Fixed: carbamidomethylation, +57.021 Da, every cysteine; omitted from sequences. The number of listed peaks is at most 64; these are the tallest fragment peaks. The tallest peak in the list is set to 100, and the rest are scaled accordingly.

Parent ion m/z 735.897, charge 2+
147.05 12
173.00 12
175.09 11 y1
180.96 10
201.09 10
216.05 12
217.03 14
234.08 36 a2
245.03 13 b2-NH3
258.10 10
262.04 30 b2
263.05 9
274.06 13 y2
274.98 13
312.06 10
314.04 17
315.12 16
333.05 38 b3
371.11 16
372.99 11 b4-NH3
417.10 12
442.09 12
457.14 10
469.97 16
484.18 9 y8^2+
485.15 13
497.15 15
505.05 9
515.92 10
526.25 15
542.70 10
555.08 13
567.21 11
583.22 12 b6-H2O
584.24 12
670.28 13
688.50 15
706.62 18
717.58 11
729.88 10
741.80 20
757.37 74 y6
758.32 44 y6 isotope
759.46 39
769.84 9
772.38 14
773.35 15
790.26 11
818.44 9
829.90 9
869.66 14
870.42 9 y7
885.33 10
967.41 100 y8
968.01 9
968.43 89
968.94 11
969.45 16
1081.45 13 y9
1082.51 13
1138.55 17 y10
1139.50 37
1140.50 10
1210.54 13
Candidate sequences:
1. NFAGNPIPCIIVR	confident, 99%
Molecular formula: C66H107N19O17S
Explained intensity: 37%
Bonds covered: 8 of 12
Protein match: Phytanoyl-CoA dioxygenase (Tery_3102, Q10ZT9)
Taxon: Trichodesmium erythraeum
Precursor neutral mass: 1469.779 Da
Order not fixed by the main ion series: N1-F2, P8-I11

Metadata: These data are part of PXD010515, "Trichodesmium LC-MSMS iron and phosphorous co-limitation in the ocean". Sampled organism(s): Trichodesmium erythraeum IMS101. Recorded for this sample: strain: IMS101. Digested with trypsin. Instrument for these spectra: Orbitrap Fusion. Low-resolution MS/MS; allow 0.5 m/z on fragment masses.